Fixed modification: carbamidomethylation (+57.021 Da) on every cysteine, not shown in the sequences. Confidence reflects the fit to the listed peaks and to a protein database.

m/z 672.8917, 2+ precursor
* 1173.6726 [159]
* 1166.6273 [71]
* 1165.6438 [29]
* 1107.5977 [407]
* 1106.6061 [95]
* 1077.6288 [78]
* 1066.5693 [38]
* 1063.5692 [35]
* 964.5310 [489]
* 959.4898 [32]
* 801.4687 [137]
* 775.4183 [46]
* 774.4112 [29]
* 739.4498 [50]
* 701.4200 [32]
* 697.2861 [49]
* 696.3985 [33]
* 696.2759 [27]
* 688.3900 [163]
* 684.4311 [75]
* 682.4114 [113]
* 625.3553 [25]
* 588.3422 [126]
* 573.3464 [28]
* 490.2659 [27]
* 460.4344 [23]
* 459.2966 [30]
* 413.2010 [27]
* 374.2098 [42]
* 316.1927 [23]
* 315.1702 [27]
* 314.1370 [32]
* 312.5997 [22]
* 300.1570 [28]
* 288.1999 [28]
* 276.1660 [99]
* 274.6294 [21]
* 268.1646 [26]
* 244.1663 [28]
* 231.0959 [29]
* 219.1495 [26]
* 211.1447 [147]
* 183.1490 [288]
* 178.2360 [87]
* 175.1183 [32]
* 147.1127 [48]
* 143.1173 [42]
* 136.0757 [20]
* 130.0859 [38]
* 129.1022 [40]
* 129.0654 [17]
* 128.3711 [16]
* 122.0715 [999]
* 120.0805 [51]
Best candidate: GLPIYLTPTIEK
Reliability: 0.90
Chemical formula: C64H105N13O18
Theoretical neutral mass: 1343.7701 Da
Intensity explained: 27%
Neutral mass: 1343.769 Da
Fragment annotation: y1 = 147.1127, y6 = 688.3900, y7 = 801.4687, y8 = 964.5310, y9 = 1077.6288, b3 = 268.1646, y1-H2O = 129.1022, y1-NH3 = 130.0859, a2 = 143.1173, internal-TPT = 300.1570, internal-PIY = 374.2098, internal-PIYLT = 588.3422, imm Y = 136.0757

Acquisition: Species in the dataset: Spodoptera frugiperda and Trichoplusia ni. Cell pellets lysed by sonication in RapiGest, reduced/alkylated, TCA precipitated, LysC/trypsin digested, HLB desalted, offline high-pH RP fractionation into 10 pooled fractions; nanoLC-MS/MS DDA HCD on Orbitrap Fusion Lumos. Recorded for this sample: strain: High Five; material: cells; extract: tryptic peptides, high pH reversed-phase prefractionated; method: MaxQuant Andromeda peak list, HCD FTMS. Cleaved with trypsin. Peaks come from MaxQuant's processed lists, in which most multiply charged fragments are given as 1+.